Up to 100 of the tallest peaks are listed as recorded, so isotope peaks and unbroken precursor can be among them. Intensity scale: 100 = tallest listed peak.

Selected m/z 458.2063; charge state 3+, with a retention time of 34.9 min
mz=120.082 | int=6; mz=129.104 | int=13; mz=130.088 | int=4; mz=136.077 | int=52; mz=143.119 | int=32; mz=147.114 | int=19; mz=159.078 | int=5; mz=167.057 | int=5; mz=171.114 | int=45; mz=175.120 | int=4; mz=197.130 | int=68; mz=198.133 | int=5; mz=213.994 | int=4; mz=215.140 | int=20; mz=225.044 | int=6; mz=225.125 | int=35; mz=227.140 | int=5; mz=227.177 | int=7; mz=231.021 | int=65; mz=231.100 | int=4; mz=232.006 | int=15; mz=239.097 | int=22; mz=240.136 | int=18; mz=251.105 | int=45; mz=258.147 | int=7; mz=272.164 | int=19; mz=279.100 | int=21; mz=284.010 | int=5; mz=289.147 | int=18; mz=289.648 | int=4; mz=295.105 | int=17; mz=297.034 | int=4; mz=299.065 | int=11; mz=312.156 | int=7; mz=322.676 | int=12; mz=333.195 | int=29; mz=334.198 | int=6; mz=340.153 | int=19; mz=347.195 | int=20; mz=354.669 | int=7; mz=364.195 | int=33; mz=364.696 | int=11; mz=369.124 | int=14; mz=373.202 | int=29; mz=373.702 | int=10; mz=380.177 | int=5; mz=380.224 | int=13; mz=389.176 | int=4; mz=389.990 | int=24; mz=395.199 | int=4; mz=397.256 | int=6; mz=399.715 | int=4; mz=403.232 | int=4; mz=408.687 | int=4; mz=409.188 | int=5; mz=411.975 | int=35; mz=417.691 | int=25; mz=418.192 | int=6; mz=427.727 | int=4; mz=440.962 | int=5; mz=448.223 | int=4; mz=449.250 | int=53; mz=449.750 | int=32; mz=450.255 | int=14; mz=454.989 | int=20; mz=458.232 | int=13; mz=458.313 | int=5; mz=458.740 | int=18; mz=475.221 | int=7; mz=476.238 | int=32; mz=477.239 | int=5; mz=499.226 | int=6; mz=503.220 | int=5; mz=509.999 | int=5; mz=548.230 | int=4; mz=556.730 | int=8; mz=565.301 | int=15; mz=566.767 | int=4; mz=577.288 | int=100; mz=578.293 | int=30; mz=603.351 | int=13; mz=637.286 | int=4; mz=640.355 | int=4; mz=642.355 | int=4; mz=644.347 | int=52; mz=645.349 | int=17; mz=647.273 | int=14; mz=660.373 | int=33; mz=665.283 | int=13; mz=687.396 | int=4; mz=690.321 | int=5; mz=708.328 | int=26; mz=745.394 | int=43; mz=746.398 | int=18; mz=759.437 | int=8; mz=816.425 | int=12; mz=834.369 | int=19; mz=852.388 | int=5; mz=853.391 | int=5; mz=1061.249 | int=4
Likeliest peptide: ELDYGSMTEAEK (secure)
Modifications: none
Monoisotopic mass: 1371.5864 Da
Bonds covered: 6 of 11
Protein match: Serine/threonine-protein kinase Nek2 (NEK2, P51955)
Protein's organism: Homo sapiens
Precursor neutral mass: 1371.597 Da
Order not fixed by the main ion series: E1-Y4, G5-S6, A10-E11
Peak annotations: 147.114 = y1, 347.195 = y3, 476.238 = y4, 577.288 = y5, 289.147 = y5 2+, 708.328 = y6, 354.669 = y6 2+, 852.388 = y8, 665.283 = b6, 129.104 = y1-H2O, 130.088 = y1-NH3, 258.147 = y2-H2O, 690.321 = y6-H2O, 389.176 = y7-H2O 2+, 834.369 = y8-H2O, 417.691 = y8-H2O 2+, 499.226 = y9-H2O 2+, 225.125 = b2-H2O, 340.153 = b3-H2O, 503.220 = b4-H2O, 647.273 = b6-H2O, 215.140 = a2, 637.286 = a6, 136.077 = imm. Y, 289.648 = y5 2+ isotope, 418.192 = y8-H2O 2+ isotope, 477.239 = y4 isotope, 578.293 = y5 isotope, 853.391 = y8 isotope

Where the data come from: The sample comes from Homo sapiens. The digestion used trypsin. The fragmentation method was HCD.